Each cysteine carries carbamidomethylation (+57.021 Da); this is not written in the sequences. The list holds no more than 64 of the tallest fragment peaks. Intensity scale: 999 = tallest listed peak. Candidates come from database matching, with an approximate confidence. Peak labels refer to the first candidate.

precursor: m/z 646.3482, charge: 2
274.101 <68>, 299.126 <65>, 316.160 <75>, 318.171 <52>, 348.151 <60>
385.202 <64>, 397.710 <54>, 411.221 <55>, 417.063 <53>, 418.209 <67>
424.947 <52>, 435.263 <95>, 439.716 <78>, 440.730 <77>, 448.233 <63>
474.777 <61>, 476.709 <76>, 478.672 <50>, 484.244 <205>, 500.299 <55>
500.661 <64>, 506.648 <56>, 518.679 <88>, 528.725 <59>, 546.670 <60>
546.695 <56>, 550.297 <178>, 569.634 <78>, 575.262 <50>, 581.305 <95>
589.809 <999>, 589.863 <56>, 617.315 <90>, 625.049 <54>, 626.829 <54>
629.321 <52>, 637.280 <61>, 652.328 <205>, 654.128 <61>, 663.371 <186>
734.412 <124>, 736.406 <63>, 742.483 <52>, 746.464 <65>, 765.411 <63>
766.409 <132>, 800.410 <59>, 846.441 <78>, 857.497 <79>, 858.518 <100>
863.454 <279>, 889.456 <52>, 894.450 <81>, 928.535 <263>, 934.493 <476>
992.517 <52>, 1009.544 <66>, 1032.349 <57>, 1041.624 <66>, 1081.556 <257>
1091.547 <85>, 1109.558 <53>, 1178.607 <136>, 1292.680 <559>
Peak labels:
| m/z | ion |
|---|---|
| 589.809 | y10^2 |
| 934.493 | y8 |
| 863.454 | y7 |
| 1081.556 | y9 |
| 663.371 | y5 |
| 550.297 | y4 |
| 1178.607 | y10 |
| 734.412 | y6 |
| 435.263 | y3 |
| 581.305 | y10-NH3^2 |
| 846.441 | y7-NH3 |
| 316.160 | internal PFA |
| 385.202 | internal AEAL |
| 348.151 | internal FAE |
| 629.321 | b6 |
Rank 1: IPFAEALDLFR
ID confidence: 99%
Formula: C62H94N14O16
Monoisotopic mass: 1290.6972 Da
Error: -11.9 ppm
Explained intensity: 43%
Backbone bonds with an ion: 8 of 10

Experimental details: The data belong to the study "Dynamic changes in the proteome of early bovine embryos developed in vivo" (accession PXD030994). Organism: Bos taurus. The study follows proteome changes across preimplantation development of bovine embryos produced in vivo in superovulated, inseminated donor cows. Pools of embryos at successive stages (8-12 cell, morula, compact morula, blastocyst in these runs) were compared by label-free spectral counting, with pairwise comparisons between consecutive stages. The sample: strain: Holstein (donor dams); material: pooled embryos; setting: developed in vivo; time: blastocyst. Enzyme used for proteolysis: trypsin. Recorded on timsTOF Pro.